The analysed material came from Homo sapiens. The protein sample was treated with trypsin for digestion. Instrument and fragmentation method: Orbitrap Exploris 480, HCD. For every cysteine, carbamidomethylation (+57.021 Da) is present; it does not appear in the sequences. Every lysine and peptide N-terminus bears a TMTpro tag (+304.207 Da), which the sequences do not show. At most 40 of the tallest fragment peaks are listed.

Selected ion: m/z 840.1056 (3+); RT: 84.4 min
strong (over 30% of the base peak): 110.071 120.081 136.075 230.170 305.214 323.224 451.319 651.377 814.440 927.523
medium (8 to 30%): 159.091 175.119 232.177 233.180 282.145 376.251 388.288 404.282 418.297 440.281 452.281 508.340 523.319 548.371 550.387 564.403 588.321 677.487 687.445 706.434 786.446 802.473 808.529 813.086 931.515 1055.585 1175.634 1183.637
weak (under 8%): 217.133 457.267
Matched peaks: 451.319 -> y1, 550.387 -> y2, 687.445 -> y3, 802.473 -> y4, 931.515 -> y5, 1175.634 -> y7, 588.321 -> y7²⁺, 452.281 -> b1, 523.319 -> b2, 651.377 -> b3, 814.440 -> b4, 927.523 -> b5, 1055.585 -> b6, 1183.637 -> b7, 786.446 -> a4, 110.071 -> immonium H, 120.081 -> immonium F, 136.075 -> immonium Y, 305.214 -> whole tag
Best hit: FAQYLQQCPFEDHVK
Confidence in the match: high, 99%
Modifications: only the fixed ones
Molecular formula: C103[13C]14H174N24[15N]4O31S
Backbone bonds with an ion: 13 of 14
Source protein: Albumin (ALB, P02768)
Species: Homo sapiens
Peptide ends: one end was not made by the enzyme
Residues the ladder does not order: P9-F10